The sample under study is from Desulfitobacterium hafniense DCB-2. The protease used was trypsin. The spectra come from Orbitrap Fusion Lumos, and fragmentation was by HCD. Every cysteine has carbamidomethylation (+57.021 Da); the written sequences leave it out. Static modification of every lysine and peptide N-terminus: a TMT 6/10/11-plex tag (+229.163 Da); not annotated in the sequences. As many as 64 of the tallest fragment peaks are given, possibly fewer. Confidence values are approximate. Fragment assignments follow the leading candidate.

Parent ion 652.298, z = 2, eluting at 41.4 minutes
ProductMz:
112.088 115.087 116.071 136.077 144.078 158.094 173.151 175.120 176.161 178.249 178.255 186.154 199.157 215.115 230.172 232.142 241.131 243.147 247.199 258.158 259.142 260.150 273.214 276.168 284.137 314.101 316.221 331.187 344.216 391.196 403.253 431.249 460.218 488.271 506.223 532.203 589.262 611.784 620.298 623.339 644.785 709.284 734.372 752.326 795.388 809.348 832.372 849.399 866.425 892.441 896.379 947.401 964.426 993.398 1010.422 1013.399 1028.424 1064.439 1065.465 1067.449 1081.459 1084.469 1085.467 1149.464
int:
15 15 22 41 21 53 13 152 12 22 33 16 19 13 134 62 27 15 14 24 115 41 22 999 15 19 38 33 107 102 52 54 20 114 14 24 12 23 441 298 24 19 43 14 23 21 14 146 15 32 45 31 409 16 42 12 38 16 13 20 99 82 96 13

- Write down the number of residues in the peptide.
  9 amino acid residues.

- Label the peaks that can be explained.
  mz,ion
112.088,imm R-NH3
136.077,imm Y
158.094,y1-NH3
175.120,y1
230.172,intact tag
258.158,y2-H2O
259.142,y2-NH3
276.168,y2
316.221,a1
344.216,b1
391.196,y3
403.253,a2
431.249,b2
488.271,b3
506.223,y4
589.262,y5-CH4SO
620.298,precursor-CH4SO²⁺
734.372,b5-CH4SO
752.326,y6-CH4SO
809.348,y7-CH4SO
849.399,b6-CH4SO
896.379,b6-NH3
964.426,b7-CH4SO
1010.422,b7-H2O
1028.424,b7

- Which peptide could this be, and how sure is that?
  NSGYM(ox)DDTR
Estimated confidence: confident

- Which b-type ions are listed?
  b1, b2, b3 and b7.

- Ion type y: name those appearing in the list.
  y1, y2, y3 and y4.